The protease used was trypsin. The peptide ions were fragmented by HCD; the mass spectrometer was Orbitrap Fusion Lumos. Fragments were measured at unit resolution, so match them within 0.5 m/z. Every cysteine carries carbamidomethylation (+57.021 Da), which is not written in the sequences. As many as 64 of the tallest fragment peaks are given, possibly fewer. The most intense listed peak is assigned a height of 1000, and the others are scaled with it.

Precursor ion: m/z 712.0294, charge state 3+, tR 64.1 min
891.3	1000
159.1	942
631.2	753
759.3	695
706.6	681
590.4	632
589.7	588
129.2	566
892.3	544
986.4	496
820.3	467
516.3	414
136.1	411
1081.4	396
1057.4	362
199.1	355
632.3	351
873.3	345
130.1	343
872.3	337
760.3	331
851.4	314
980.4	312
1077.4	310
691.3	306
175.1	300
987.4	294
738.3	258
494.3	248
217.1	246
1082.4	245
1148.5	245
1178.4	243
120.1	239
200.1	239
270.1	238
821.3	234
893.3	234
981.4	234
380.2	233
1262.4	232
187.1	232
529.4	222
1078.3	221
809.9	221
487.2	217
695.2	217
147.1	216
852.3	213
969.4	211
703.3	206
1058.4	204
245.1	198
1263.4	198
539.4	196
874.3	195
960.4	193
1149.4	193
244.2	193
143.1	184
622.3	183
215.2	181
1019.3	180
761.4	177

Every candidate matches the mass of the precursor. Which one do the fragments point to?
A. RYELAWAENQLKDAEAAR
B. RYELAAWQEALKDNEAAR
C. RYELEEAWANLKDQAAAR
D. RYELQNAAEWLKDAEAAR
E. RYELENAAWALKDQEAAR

Option: C; peptide: RYELEEAWANLKDQAAAR. For the b and y ions, the match counts are 8 for A, 5 for B, 21 for C, 7 for D and 4 for E.

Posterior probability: 0.99
Annotated peaks:
* 175.1 = y_1 +R
* 516.3 = y_5
* 631.2 = y_6 +D
* 759.3 = y_7 +K
* 380.2 = y_7^2
* 872.3 = y_8 +L
* 986.4 = y_9 +N
* 1057.4 = y_10 +A
* 529.4 = y_10^2
* 622.3 = y_11^2 +W
* 691.3 = b_5
* 820.3 = b_6 +E
* 891.3 = b_7 +A
* 1077.4 = b_8 +W
* 539.4 = b_8^2
* 1148.5 = b_9 +A
* 1262.4 = b_10 +N
* 809.9 = b_13^2 +LKD
* 980.4 = b_17^2
* 969.4 = y_9-NH3
* 136.1 = immonium Y
* 159.1 = immonium W
* 632.3 = y_6 13C
* 760.3 = y_7 13C
* 821.3 = b_6 13C
* 892.3 = b_7 13C
* 987.4 = y_9 13C
* 1058.4 = y_10 13C
* 1078.3 = b_8 13C
* 1149.4 = b_9 13C
* 1263.4 = b_10 13C